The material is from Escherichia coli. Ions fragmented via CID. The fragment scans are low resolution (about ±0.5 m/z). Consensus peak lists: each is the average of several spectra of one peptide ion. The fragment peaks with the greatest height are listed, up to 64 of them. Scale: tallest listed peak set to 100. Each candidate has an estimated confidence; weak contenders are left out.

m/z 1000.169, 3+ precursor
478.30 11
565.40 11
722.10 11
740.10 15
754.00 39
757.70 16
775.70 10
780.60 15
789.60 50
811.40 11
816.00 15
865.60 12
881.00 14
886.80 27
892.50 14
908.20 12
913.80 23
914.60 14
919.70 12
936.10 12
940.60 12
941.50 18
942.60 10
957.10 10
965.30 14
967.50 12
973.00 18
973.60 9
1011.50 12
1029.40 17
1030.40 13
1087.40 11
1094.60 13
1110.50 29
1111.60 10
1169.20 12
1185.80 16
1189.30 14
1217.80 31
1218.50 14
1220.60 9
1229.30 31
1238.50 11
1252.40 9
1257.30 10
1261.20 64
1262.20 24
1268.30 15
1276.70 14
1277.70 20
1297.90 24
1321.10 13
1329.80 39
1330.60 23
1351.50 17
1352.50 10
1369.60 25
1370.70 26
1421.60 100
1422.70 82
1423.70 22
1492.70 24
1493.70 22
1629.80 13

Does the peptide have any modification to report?
Yes, namely oxidation on M9.

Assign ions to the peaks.
b5 (478.30), b15 2+ (754.00), b16 2+ (789.60), y7 (811.40), b19-H2O 2+ (936.10), y18 2+ (965.30), y9 (1011.50), y19 2+ (1029.40), b22 2+ (1094.60), y10 (1110.50), y10 isotope (1111.60), y22 2+ (1189.30), y23 2+ (1217.80), b13-H2O (1238.50), y24 2+ (1261.20), b25-H2O 2+ (1268.30), y25 2+ (1329.80), b14 (1369.60), y13 (1421.60), y13 isotope (1422.70), y14 (1492.70), y14 isotope (1493.70), y15 (1629.80)

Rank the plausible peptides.
AAVVHSGGM[Oxidation]DEVSLHAPTIVAELHDGEIK, probability 0.99

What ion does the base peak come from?
m/z: 1421.60 | Ion: y13 | Description: the last 13 residues (PTIVAELHDGEIK), charge 1+

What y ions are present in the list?
y7, y9, y10, y13, y14, y15, y18, y19, y22, y23, y24 and y25.

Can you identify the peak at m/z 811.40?
m/z 811.40 represents y7, namely the last 7 residues (LHDGEIK), charge 1+.

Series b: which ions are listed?
b5, b14, b15, b16 and b22.